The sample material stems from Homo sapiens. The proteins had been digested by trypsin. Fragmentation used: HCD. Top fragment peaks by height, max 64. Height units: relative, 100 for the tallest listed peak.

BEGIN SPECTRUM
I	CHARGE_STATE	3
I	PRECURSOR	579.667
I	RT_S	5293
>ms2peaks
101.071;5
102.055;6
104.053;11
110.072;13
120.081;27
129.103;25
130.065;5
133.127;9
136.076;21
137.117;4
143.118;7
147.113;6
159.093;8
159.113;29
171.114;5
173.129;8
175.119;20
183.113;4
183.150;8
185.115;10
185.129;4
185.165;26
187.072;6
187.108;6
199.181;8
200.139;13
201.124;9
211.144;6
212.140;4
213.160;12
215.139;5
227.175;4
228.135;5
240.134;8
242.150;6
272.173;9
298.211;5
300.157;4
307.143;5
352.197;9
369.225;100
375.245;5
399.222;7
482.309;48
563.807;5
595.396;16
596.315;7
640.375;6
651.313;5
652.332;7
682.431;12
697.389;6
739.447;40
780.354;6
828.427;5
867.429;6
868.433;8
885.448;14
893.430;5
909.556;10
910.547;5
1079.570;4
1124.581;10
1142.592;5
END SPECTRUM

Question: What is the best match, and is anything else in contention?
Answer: LVGELQGMGLGSLLPPR 0.90

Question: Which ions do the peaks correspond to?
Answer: y1 175.119 | y2 272.173 | y3 369.225 | y3²⁺ 185.115 | y4 482.309 | y5 595.396 | y6 682.431 | y7 739.447 | y9 909.556 | b2 213.160 | b4 399.222 | b6 640.375 | b7 697.389 | b8 828.427 | b9 885.448 | b12 1142.592 | y3-NH3 352.197 | b9-H2O 867.429 | b9-NH3 868.433 | b12-H2O 1124.581 | a2 185.165 | int. GL-CO 143.118 | int. GL 171.114 | int. SL-CO 173.129 | int. SL-H2O 183.113 | int. LP-CO 183.150 | int. GE 187.072 | int. LL-CO 199.181 | int. SL 201.124 | int. LP 211.144 | int. LL 227.175 | int. GLG 228.135 | int. LQ 242.150 | int. GEL 300.157 | imm. Q 101.071 | imm. E 102.055 | imm. M 104.053

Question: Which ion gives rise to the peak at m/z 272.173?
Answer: The m/z 272.173 peak is y2, meaning the last 2 residues (PR), charge 1+.

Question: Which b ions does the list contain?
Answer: b2, b4, b6, b7, b8, b9 and b12.